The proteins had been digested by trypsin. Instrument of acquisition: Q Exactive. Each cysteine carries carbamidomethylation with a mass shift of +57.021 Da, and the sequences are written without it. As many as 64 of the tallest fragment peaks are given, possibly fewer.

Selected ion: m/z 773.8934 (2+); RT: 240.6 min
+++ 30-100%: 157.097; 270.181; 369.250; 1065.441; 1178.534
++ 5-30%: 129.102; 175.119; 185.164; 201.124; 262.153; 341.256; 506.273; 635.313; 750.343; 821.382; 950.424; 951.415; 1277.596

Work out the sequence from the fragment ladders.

Given a precursor m/z of 773.8934 and a charge of 2+, the neutral mass equals 1545.772 Da.

y fragments, read from the C-terminus, starting with one water and one proton (19.018):
y1 175.119: +156.101 = R
y2 262.153: +87.034 = S
y4 506.273: +244.120 = possibly F + P, or L/I + M (order not shown)
y5 635.313: +129.040 = E
y6 750.343: +115.030 = D
y7 821.382: +71.039 = A
y8 950.424: +129.042 = E
y9 1065.441: +115.017 = D
y10 1178.534: +113.093 = L/I
y11 1277.596: +99.062 = V
How far from the last y ion to MH+? 269.18 = possibly L/I + R (order not shown)

b series | from N-terminus | start H+ (1.007):
b? 157.097: +156.090 = possibly R, or G + V (order not shown)
b? 270.181: +113.084 = L/I
b? 369.250: +99.069 = V

That gives (156.090 Da)LVLDEADE(244.120 Da)SR; these steps do not settle the rest. L stands for leucine or isoleucine, which have the same mass.

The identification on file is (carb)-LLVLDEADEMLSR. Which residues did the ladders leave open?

The gap of 156.090 is (carb)-L, calculated 156.090.
The gap of 244.120 is ML, calculated 244.125.
Calculated mass 1545.771 Da; observed 1545.772 Da.

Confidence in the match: fairly high, 90%
Fragment matches: 129.102 a1, 157.097 b1, 175.119 y1, 201.124 internal-LS, 262.153 y2, 270.181 b2, 341.256 a3, 369.250 b3, 506.273 y4, 635.313 y5, 750.343 y6, 821.382 y7, 950.424 y8, 1065.441 y9, 1178.534 y10, 1277.596 y11